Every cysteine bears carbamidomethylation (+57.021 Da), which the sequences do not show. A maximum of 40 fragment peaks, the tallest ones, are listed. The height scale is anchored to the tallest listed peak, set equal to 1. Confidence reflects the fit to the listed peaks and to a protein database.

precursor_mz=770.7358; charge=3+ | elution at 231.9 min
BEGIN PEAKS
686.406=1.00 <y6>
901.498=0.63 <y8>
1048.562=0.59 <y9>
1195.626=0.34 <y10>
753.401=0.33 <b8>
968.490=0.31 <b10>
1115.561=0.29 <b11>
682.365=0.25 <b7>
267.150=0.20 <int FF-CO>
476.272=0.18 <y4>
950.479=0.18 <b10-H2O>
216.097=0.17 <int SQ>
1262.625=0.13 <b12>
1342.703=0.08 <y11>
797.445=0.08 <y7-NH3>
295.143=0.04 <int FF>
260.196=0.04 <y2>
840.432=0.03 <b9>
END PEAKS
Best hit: AVHGFGLASQFFFSQPLSELK
Confidence: near certain, 99%
Next best: nothing close
PTMs: none
Chemical formula: C110H160N26O29
Bonds covered: 10 of 20
Organism: Pseudomonas putida
Neutral mass: 2309.186 Da
Order taken from the database: A1-L7, S14-Q15, P16-L17, S18-E19, L20-K21

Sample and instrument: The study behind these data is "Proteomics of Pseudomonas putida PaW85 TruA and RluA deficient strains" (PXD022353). Source species: Pseudomonas putida KT2440. Experimental condition: strain: PaW85 (KT2440 isogenic); material: whole cells; genotype: wild type; medium: M9 glucose + casamino acids; time: mid-log phase. The protein sample was treated with trypsin for digestion. The mass spectrometer was LTQ Orbitrap XL.